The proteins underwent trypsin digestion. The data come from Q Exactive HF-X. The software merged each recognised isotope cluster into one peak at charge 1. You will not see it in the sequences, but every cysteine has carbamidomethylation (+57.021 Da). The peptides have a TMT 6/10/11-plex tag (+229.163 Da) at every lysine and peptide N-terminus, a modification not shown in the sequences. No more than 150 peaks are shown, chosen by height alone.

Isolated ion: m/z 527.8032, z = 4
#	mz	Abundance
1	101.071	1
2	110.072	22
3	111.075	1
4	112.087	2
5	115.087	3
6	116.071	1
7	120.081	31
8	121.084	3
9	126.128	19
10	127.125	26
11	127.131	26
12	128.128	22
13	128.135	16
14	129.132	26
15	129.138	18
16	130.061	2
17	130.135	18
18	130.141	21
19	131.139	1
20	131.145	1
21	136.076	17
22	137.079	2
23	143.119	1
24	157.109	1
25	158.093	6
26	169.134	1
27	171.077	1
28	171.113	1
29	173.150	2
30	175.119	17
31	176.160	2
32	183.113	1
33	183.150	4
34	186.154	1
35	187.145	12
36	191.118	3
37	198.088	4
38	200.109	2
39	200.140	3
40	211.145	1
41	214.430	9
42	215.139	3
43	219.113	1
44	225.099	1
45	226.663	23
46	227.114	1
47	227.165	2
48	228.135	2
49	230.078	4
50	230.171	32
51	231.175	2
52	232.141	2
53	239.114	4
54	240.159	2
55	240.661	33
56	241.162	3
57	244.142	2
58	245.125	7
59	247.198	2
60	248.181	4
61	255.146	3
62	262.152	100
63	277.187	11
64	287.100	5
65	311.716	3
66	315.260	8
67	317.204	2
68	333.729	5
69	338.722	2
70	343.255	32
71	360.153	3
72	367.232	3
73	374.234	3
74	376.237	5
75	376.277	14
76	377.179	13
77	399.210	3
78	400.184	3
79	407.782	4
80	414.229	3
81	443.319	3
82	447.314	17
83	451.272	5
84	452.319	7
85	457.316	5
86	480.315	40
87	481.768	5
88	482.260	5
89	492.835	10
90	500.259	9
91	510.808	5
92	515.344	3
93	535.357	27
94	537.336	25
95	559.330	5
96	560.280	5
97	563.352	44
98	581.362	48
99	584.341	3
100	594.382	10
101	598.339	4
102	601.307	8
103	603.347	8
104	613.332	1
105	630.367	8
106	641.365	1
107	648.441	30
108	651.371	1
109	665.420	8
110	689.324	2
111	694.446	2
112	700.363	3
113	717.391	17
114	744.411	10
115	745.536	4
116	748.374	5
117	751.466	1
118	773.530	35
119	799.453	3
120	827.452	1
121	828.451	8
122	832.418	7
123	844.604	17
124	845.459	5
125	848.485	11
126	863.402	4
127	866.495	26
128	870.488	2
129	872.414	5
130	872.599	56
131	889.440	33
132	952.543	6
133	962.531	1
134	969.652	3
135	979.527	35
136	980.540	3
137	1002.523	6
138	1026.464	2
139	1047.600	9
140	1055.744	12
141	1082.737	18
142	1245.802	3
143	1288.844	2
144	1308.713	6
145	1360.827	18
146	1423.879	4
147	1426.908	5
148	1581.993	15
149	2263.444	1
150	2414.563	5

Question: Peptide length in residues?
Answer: It has 14 residues.

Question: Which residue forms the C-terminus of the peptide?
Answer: R (arginine).

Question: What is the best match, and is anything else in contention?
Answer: SVKVPIYDFTTHSR
Probability correct: 99%
Other contenders: none close

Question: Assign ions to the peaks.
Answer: [(110.072, "imm H"), (111.075, "imm H isotope"), (112.087, "imm R-NH3"), (120.081, "imm F"), (121.084, "imm F isotope"), (126.128, "tag reporter"), (127.125, "tag reporter"), (127.131, "tag reporter"), (128.128, "tag reporter"), (128.135, "tag reporter"), (129.132, "tag reporter"), (129.138, "tag reporter"), (130.135, "tag reporter"), (130.141, "tag reporter"), (131.139, "tag reporter"), (131.145, "tag reporter"), (136.076, "imm Y"), (137.079, "imm Y isotope"), (157.109, "y1-H2O"), (158.093, "y1-NH3"), (175.119, "y1"), (200.109, "y3++"), (230.171, "whole tag"), (231.175, "whole tag isotope"), (244.142, "y2-H2O"), (245.125, "y2-NH3"), (262.152, "y2"), (317.204, "b1"), (399.210, "y3"), (500.259, "y4"), (601.307, "y5"), (745.536, "a3"), (748.374, "y6"), (773.530, "b3"), (844.604, "a4"), (863.402, "y7"), (872.599, "b4"), (969.652, "b5"), (1026.464, "y8"), (1082.737, "b6"), (1245.802, "b7"), (1360.827, "b8")]